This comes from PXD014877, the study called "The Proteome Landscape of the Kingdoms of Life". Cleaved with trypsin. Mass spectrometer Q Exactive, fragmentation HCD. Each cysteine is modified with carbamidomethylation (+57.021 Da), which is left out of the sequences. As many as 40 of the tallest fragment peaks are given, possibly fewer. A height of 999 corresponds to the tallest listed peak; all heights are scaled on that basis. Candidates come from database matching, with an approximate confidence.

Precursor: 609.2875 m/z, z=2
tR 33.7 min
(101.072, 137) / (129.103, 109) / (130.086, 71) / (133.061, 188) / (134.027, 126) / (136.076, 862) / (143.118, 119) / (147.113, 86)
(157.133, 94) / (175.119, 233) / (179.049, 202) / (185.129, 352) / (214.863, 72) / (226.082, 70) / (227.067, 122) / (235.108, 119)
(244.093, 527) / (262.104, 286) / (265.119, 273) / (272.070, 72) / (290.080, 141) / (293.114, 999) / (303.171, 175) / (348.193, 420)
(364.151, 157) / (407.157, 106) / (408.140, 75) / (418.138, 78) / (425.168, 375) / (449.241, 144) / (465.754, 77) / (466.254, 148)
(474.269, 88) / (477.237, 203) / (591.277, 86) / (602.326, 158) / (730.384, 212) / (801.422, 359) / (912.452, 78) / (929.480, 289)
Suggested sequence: CQQAQQDLAR
Certainty: 0.99
Molecular formula: C47H80N18O18S
Calculated mass: 1216.5619 Da
Cleavages seen: 6 of 9
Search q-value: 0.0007
Measured neutral mass: 1216.560 Da
Stretches of unproven order: C1-Q2, D7-A9
Explained peaks: Q immonium 101.072 | y1 175.119 | b2-17 272.070 | y4 474.269 | y5 602.326 | y6 730.384 | y7 801.422 | y8-17 912.452 | y8 929.480